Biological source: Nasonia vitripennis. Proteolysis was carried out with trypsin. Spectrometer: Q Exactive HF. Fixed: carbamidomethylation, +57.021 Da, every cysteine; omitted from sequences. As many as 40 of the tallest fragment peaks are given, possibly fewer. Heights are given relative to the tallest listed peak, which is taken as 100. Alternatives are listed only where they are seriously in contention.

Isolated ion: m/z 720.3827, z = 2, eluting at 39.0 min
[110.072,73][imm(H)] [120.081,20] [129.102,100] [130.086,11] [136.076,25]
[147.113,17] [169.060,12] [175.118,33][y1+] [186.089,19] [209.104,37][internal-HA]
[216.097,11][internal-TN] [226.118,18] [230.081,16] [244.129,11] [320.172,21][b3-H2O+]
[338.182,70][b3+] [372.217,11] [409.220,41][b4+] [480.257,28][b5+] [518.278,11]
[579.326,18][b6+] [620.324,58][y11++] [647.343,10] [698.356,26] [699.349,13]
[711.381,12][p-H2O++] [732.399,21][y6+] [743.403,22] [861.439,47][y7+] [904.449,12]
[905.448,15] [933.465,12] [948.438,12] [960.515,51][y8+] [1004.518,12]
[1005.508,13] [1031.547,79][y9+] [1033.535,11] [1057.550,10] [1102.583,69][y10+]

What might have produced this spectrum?
SLHAAVETLTNQR 0.99

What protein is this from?
PX domain-containing protein (A0A7M7T7P7), residues 318 to 330.

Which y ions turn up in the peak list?
y1, y6, y7, y8, y9, y10 and y11.

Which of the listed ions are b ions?
b3, b4, b5 and b6.